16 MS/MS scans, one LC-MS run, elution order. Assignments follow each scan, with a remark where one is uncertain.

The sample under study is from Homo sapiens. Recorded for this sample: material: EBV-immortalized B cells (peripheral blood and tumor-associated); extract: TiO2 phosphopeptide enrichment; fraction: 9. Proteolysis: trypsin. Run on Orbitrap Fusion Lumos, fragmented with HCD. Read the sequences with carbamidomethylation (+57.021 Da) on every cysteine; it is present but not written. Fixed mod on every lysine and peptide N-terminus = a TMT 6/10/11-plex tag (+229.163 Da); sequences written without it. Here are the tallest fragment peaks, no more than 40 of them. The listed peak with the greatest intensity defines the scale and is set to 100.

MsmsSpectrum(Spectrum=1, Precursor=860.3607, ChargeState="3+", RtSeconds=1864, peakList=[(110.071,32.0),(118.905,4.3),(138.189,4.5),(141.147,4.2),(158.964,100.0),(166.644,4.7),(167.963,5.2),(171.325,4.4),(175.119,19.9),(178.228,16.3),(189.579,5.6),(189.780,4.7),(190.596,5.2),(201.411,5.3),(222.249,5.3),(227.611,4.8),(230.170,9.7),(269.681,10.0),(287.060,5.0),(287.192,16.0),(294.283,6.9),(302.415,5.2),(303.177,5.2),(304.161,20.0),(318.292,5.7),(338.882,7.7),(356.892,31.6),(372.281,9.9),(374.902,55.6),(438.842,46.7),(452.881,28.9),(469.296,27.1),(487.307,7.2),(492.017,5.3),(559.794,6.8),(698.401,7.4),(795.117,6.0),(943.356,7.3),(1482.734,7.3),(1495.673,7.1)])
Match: GLSPNNSGHDSTDTDS[Phospho]NHEER with an M+1 precursor [outside chance]; or GLSPNNSGHDSTDT[Phospho]DSNHEER with an M+1 precursor [outside chance]; or GLSPNNSGHDS[Phospho]TDTDSNHEER with an M+1 precursor [outside chance]; or GLSPNNS[Phospho]GHDSTDTDSNHEER with an M+1 precursor [outside chance]
These differ only in where the modification sits.
Annotated peaks for the leading candidate:
110.071	imm(H)
175.119	y1
230.170	whole tag
287.192	b1
304.161	y2
372.281	a2
469.296	b3-H2O
487.307	b3
698.401	b5

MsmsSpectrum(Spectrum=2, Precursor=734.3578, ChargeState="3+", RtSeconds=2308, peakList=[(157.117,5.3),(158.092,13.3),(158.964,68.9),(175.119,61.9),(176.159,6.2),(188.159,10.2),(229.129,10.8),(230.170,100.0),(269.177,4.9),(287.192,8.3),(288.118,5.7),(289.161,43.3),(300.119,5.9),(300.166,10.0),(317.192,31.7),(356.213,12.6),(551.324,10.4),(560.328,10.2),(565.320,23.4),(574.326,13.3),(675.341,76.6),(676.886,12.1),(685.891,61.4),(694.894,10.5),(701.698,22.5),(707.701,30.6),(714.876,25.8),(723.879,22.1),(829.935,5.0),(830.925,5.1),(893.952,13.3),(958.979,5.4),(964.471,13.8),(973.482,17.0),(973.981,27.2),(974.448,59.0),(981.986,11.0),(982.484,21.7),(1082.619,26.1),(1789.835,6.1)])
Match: GS[Phospho]SGGSGAKPSDAASEAAR [favoured]; or GSS[Phospho]GGSGAKPSDAASEAAR [outside chance]
These differ only in where the modification sits.
Annotated peaks for the leading candidate:
158.092	y1-NH3
175.119	y1
229.129	y2-NH3
230.170	whole tag
287.192	b1
288.118	internal ASE
300.119	internal PSD
300.166	y3-NH3
317.192	y3
356.213	b2-H3PO4
565.320	b9-H3PO4++
675.341	y7
701.698	parent-H3PO4+++
714.876	b12-H3PO4++
830.925	y16++
893.952	b16-H3PO4++
974.448	y10

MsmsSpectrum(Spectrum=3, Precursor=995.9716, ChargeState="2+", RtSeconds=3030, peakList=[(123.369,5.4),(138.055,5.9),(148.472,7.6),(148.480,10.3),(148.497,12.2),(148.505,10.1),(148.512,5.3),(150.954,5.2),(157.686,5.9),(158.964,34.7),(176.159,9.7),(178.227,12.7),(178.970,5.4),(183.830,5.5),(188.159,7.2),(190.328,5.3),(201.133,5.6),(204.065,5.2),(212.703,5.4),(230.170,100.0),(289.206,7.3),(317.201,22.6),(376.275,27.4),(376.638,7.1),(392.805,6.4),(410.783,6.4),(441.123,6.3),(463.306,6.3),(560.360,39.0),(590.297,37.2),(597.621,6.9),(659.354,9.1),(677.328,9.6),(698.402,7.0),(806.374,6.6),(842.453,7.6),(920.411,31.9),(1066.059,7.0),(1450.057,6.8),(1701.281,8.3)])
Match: STGDSQ[Deamidated]NLGS[Phospho]SSPSK [favoured]; or STGDSQN[Deamidated]LGS[Phospho]SSPSK [outside chance]
Annotated peaks for the leading candidate:
230.170	whole tag
289.206	a1
317.201	b1
376.275	y1
463.306	y2
560.360	y3
590.297	b4
677.328	b5
806.374	b6
920.411	b7

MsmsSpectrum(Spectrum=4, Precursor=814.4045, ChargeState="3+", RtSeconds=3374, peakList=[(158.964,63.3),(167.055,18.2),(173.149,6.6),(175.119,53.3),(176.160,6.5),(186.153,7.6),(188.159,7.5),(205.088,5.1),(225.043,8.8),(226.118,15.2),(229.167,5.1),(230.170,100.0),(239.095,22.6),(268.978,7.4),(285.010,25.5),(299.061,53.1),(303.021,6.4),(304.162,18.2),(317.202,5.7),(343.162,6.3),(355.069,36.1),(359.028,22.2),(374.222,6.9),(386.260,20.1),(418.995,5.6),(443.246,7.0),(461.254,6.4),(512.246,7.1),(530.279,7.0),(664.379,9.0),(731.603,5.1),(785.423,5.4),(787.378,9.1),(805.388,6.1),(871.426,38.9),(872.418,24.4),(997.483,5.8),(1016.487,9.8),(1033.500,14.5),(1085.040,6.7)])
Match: SGSS[Phospho]QELDVKPSASPQER with an M+1 precursor [favoured]; or SGS[Phospho]SQELDVKPSASPQER with an M+1 precursor [outside chance]
These differ only in where the modification sits.
Annotated peaks for the leading candidate:
175.119	y1
230.170	whole tag
304.162	y2
317.202	b1
343.162	internal PSAS
374.222	b2
443.246	b3-H2O
461.254	b3
512.246	y4-NH3
530.279	b4-H3PO4
664.379	y10++
787.378	b6-H3PO4
871.426	y8

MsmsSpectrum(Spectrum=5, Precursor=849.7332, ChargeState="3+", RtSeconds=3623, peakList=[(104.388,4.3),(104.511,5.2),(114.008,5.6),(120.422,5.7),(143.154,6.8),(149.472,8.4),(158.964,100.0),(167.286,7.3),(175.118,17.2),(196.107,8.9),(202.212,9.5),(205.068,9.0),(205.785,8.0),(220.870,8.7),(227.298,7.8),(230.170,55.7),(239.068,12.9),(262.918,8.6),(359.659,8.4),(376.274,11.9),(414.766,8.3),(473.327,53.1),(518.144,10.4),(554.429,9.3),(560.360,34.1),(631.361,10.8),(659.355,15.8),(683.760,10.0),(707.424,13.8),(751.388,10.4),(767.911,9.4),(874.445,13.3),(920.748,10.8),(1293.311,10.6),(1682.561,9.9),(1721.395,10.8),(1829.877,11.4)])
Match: SSPASSQEGS[Phospho]PSGDQQFSPK with an M+1 precursor [favoured]; or SSPASSQEGSPS[Phospho]GDQQFSPK with an M+1 precursor [outside chance]
These differ only in where the modification sits.
Annotated peaks for the leading candidate:
230.170	whole tag
376.274	y1
473.327	y2
560.360	y3
631.361	a5
659.355	b5
707.424	y4
874.445	b7

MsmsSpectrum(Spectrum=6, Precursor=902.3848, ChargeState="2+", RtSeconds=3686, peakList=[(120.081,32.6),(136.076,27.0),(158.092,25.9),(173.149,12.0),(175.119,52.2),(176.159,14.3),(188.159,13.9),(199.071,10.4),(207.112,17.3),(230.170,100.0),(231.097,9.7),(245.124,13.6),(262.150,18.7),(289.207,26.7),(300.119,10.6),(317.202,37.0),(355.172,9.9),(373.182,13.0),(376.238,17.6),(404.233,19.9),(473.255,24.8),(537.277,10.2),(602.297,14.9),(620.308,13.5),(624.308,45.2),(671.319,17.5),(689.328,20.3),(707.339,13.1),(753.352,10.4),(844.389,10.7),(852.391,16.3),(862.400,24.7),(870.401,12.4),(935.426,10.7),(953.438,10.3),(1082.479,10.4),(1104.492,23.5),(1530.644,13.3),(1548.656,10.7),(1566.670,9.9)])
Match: SSSESYT[Phospho]Q[Deamidated]SFQSR [probable]
PTMs: phosphorylation on T7 and deamidation on Q8
Annotated peaks:
120.081	imm(F)
136.076	imm(Y)
158.092	y1-NH3
175.119	y1
230.170	whole tag
245.124	y2-NH3
262.150	y2
289.207	a1
317.202	b1
373.182	y3-NH3
376.238	a2
404.233	b2
473.255	b3-H2O
537.277	y4
602.297	b4-H2O
620.308	b4
624.308	y5
689.328	b5-H2O
707.339	b5
753.352	y6
852.391	b6-H2O
870.401	b6
953.438	b7-H3PO4
1082.479	b8-H3PO4

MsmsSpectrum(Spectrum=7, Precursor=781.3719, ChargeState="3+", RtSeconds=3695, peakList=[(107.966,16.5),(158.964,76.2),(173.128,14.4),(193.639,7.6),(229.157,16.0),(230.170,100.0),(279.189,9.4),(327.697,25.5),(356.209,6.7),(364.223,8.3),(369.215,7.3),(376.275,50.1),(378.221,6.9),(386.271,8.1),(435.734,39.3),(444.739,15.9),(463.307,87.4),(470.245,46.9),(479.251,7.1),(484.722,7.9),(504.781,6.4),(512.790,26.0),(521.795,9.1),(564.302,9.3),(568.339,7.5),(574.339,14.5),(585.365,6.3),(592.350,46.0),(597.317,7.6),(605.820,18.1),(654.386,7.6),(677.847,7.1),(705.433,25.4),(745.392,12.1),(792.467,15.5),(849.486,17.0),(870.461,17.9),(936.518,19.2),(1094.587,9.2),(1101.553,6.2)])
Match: RAQSTDS[Phospho]LGT[Phospho]SGSLQ[Deamidated]SK [probable]
PTMs: phosphorylation on S7, phosphorylation on T10 and deamidation on Q15
Annotated peaks:
193.639	b1++
229.157	b2++
230.170	whole tag
327.697	b4-H2O++
376.275	y1
378.221	b5-H2O++
386.271	b1
435.734	b6-H2O++
444.739	b6++
463.307	y2
479.251	b7-H3PO4++
564.302	b9-H3PO4++
568.339	b3-NH3
574.339	y3-H2O
585.365	b3
592.350	y3
654.386	b4-H2O
705.433	y4
792.467	y5
849.486	y6
870.461	b6-H2O
936.518	y7

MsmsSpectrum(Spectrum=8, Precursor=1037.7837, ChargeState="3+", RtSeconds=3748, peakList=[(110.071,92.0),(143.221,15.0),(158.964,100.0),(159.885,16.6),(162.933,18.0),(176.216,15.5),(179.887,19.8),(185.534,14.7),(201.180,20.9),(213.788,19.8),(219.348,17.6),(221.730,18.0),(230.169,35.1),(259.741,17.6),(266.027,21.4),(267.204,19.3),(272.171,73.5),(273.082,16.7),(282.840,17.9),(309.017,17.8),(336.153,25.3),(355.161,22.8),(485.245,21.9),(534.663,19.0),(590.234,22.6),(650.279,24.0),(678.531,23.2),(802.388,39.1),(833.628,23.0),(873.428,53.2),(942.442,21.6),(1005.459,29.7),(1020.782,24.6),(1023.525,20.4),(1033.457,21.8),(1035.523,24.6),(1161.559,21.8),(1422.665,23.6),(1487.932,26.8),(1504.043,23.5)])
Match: QENSNACHEM[Oxidation]DDIAVPQEALSSS[Phospho]PR with an M+1 precursor [uncertain]; or QENSNACHEM[Oxidation]DDIAVPQEALS[Phospho]SSPR with an M+1 precursor [outside chance]
These differ only in where the modification sits.
Annotated peaks for the leading candidate:
110.071	imm(H)
230.169	whole tag
272.171	y2
355.161	internal PQE
650.279	b9++
802.388	b5
873.428	b6
1005.459	a7
1033.457	b7

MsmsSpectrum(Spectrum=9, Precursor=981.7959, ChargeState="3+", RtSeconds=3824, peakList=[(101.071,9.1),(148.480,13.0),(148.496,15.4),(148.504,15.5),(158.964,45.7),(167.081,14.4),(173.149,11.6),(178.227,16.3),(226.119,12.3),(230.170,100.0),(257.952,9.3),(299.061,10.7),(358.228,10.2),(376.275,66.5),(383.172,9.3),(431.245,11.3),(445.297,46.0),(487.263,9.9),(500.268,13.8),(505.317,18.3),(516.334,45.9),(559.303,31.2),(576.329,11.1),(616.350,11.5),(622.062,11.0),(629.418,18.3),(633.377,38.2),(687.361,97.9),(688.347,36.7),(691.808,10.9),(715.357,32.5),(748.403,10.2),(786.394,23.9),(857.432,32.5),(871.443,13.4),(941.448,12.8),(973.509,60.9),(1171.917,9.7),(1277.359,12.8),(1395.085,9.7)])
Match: QGGSQPSSFS[Phospho]PGQSQVTPQDQEK with an M+1 precursor [favoured]; or QGGSQPSSFSPGQSQVT[Phospho]PQDQEK with an M+1 precursor [outside chance]
These differ only in where the modification sits.
Annotated peaks for the leading candidate:
101.071	imm(Q)
230.170	whole tag
358.228	b1
376.275	y1
487.263	y6++
505.317	y2
559.303	b4
616.350	y3-NH3
633.377	y3
687.361	b5
748.403	y4
871.443	b7
941.448	b8-NH3
973.509	y6

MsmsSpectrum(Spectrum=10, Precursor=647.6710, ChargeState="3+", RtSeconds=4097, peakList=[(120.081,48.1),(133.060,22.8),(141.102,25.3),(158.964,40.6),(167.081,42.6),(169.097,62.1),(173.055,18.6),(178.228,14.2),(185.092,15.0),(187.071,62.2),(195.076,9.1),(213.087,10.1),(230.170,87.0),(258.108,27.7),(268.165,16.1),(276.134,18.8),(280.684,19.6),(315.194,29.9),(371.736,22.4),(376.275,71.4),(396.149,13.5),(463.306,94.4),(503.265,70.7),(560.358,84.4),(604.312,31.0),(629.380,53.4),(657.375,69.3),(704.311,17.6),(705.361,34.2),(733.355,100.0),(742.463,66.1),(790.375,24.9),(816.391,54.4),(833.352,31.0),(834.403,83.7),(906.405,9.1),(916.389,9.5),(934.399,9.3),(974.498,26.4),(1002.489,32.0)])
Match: GTDTQTPAVLS[Phospho]PSK with an M+1 precursor [uncertain]
Annotated peaks:
230.170	whole tag
268.165	internal PAV
280.684	y3++
315.194	y4-H3PO4++
371.736	y5-H3PO4++
376.275	y1
463.306	y2
503.265	b3
560.358	y3
604.312	b4
629.380	y4-H3PO4
742.463	y5-H3PO4
816.391	b6-NH3

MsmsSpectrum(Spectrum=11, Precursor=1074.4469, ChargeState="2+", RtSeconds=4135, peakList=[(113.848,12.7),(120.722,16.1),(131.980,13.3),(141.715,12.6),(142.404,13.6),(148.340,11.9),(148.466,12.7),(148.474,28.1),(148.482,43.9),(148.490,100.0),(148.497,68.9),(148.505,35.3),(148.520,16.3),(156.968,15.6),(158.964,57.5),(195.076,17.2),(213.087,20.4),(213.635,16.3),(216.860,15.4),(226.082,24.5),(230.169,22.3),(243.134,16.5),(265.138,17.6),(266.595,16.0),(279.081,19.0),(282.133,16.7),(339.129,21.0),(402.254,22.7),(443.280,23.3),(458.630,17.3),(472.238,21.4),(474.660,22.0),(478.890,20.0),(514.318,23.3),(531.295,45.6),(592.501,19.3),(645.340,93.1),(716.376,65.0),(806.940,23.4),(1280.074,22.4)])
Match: TAENATS[Phospho]GETLEENEAGD with an M+1 precursor [outside chance]; or TAENAT[Phospho]SGETLEENEAGD with an M+1 precursor [outside chance]; or TAENATSGET[Phospho]LEENEAGD with an M+1 precursor [outside chance]
These differ only in where the modification sits.
Annotated peaks for the leading candidate:
230.169	whole tag
402.254	b2
531.295	b3
645.340	b4
716.376	b5

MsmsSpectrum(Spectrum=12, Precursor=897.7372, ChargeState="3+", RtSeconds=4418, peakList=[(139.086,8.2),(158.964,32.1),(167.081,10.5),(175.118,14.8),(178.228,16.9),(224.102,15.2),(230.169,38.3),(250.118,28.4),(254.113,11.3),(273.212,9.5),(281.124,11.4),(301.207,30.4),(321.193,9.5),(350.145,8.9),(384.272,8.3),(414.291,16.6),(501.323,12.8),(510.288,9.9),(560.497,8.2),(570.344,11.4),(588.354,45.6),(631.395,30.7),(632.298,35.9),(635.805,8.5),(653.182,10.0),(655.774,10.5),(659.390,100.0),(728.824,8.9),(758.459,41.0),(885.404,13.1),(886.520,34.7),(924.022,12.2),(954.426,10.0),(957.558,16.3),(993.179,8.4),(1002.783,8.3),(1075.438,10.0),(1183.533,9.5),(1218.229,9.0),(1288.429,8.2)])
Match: ALSSAVQAS[Phospho]PT[Phospho]SPGGSPSSPSSGQ[Deamidated]R with an M+1 precursor [uncertain]; or ALSSAVQAS[Phospho]PTS[Phospho]PGGSPSSPSSGQR with an M+2 precursor [outside chance]
Annotated peaks for the leading candidate:
175.118	y1
230.169	whole tag
273.212	a1
301.207	b1
414.291	b2
501.323	b3
570.344	b4-H2O
588.354	b4
631.395	a5
632.298	y6
659.390	b5
758.459	b6
885.404	y9-H2O
886.520	b7
957.558	b8
1183.533	y13-H2O

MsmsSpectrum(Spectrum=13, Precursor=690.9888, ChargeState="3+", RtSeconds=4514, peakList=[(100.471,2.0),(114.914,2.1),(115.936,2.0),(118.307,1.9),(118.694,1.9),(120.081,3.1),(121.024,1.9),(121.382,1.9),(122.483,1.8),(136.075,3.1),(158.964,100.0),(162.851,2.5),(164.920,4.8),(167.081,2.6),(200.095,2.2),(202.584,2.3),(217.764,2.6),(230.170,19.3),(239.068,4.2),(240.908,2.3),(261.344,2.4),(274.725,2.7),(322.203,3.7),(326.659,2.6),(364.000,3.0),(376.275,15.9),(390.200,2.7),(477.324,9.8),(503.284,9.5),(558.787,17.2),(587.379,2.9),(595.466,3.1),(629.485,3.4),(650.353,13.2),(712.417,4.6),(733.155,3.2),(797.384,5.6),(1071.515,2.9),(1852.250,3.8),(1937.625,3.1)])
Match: CIFM[Oxidation]SETQSS[Phospho]PTK with an M+1 precursor [uncertain]; or CIFM[Oxidation]SETQS[Phospho]SPTK with an M+1 precursor [outside chance]
These differ only in where the modification sits.
Annotated peaks for the leading candidate:
120.081	imm(F)
230.170	whole tag
322.203	y4-H3PO4++
376.275	y1
390.200	b1
477.324	y2
503.284	b2
650.353	b3
797.384	b4

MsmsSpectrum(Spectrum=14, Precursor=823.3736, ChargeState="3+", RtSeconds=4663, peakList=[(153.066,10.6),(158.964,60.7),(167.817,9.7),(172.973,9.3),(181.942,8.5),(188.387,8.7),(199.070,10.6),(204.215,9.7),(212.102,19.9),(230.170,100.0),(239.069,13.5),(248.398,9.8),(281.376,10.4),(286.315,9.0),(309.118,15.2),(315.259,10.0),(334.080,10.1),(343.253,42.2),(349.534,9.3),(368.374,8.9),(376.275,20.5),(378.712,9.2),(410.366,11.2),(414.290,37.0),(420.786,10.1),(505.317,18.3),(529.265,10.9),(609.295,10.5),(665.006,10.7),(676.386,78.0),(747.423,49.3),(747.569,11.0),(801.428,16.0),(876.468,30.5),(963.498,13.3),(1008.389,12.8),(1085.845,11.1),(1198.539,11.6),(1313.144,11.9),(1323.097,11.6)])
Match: IAFDAESEPNNSS[Phospho]GSM[Oxidation]EK with an M+1 precursor [outside chance]; or IAFDAESEPNNSSGS[Phospho]M[Oxidation]EK with an M+1 precursor [outside chance]; or IAFDAESEPNNS[Phospho]SGSM[Oxidation]EK with an M+1 precursor [outside chance]
These differ only in where the modification sits.
Annotated peaks for the leading candidate:
230.170	whole tag
315.259	a1
343.253	b1
376.275	y1
414.290	b2
505.317	y2
676.386	b4
747.423	b5
876.468	b6
963.498	b7

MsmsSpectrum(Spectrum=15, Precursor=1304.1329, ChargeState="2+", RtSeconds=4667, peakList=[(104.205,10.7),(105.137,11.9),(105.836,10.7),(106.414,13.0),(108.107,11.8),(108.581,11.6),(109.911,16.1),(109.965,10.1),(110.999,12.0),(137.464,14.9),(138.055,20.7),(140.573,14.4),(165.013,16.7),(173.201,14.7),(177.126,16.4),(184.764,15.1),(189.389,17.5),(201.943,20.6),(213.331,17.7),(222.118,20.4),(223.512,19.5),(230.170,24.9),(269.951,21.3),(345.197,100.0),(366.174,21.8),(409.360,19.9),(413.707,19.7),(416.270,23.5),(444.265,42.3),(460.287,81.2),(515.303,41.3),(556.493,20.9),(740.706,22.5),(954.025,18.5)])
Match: DVATS[Phospho]PISPTENNTTPPDALTR with an M+1 precursor [uncertain]; or DVATSPIS[Phospho]PTENNTTPPDALTR with an M+1 precursor [outside chance]; or DVAT[Phospho]SPISPTENNTTPPDALTR with an M+1 precursor [outside chance]
These differ only in where the modification sits.
Annotated peaks for the leading candidate:
230.170	whole tag
345.197	b1
416.270	a2
444.265	b2
460.287	y4
515.303	b3

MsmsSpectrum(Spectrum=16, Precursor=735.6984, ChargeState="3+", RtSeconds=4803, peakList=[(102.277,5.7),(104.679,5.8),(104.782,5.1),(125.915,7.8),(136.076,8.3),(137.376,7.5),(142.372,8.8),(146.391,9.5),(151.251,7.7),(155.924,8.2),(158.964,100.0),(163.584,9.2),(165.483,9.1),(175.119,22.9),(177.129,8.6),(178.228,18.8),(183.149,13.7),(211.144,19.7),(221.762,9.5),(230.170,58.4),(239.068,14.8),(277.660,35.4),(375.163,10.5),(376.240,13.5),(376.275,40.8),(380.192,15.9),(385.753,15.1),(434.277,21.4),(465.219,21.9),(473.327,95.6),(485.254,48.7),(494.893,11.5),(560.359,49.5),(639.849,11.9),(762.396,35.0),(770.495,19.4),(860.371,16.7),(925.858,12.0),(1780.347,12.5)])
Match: GES[Phospho]PPT[Phospho]PPGQPPISPK with an M+1 precursor [probable]
PTMs: phosphorylation on S3 and phosphorylation on T6
Annotated peaks:
230.170	whole tag
376.275	y1
380.192	internal PPGQ
385.753	y5++
434.277	y6++
473.327	y2
485.254	b3-H3PO4
560.359	y3
770.495	y5
860.371	b6-H3PO4